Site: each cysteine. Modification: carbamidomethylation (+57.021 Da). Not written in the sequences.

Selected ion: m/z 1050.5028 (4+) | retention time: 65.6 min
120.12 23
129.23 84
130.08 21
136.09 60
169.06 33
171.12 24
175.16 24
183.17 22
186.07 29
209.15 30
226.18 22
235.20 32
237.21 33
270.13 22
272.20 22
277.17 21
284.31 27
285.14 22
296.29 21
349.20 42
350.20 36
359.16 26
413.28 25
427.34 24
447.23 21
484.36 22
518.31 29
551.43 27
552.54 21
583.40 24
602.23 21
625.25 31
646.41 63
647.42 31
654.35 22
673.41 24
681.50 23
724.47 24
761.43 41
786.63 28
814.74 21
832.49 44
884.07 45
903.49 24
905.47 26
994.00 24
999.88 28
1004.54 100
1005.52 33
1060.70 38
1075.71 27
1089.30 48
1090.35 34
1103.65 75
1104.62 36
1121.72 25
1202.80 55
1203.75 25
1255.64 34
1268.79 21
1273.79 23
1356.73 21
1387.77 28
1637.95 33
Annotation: y_1 +R at 175.16 | y_4 +SAN at 447.23 | y_5 +A at 518.31 | y_6 +K at 646.41 | y_7 +D at 761.43 | y_8 +A at 832.49 | y_9 +A at 903.49 | y_10 +T at 1004.54 | y_11 +V at 1103.65 | y_12 +V at 1202.80 | y_13 +A at 1273.79 | y_14 +N at 1387.77 | b_24++ at 1268.79 | b_25+++ +L at 884.07 | b_28+++ +YNA at 999.88 | y_2-NH3 at 272.20 | immonium F at 120.12 | immonium Y at 136.09 | y_6 isotope at 647.42 | y_10 isotope at 1005.52 | y_11 isotope at 1104.62 | y_12 isotope at 1203.75
Best hit: CDKPVVMVGAMRPSTSMSADGPFNLYNAVVTAADKASANR
Confidence: fairly high, 90%
Molecular formula: C177H288N52O58S4
Monoisotopic mass: 4198.0068 Da
Share of listed intensity explained: 42%
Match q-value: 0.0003
Species: Escherichia coli
Stretches of unproven order: C1-N24, S37-N39

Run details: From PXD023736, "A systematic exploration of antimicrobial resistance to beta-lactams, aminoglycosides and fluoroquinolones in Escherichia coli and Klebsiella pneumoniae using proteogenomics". Organism of origin: Escherichia coli. Conditions of this sample: material: cell pellet; medium: Mueller-Hinton II broth; time: overnight culture. Protease for the digest: trypsin. Acquisition: HCD on Orbitrap Fusion Lumos. Low-resolution MS/MS; allow 0.5 m/z on fragment masses.